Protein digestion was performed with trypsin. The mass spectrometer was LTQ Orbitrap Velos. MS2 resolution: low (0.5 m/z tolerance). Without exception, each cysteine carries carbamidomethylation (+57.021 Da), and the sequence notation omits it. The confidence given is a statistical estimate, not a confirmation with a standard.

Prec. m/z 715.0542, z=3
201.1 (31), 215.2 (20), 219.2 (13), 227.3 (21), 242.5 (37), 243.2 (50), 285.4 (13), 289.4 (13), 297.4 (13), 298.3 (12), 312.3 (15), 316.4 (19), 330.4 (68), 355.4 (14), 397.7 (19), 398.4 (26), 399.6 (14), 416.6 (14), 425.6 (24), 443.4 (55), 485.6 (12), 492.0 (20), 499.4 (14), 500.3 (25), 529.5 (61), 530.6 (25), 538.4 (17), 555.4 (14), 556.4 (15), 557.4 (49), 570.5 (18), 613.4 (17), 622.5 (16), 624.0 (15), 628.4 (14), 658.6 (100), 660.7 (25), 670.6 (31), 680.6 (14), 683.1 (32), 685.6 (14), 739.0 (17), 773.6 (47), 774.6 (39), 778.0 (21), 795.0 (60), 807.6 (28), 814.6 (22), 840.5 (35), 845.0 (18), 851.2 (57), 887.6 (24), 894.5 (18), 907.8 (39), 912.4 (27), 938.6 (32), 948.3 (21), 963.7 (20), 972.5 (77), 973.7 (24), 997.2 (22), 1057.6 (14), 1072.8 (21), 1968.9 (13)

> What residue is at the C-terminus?
K (lysine).

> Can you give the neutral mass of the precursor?
Mass (neutral) 2142.141 Da, computed as (m/z − 1.00728) × 3.

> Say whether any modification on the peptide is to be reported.
None.

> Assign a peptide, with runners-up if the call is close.
SLELIEEKEGELDELRLK
Match confidence: 99%
Alternative assignments: nothing close

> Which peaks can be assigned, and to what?
658.6 = y5; 972.5 = y16++; 330.4 = b3; 529.5 = y4; 851.2 = y14++; 443.4 = b4; 773.6 = y6; 907.8 = y15++; 398.4 = y3-H2O; 530.6 = y4 13C; 814.6 = b7; 1072.8 = y9; 538.4 = b5-H2O; 312.3 = b3-H2O; 685.6 = b6; 416.6 = y3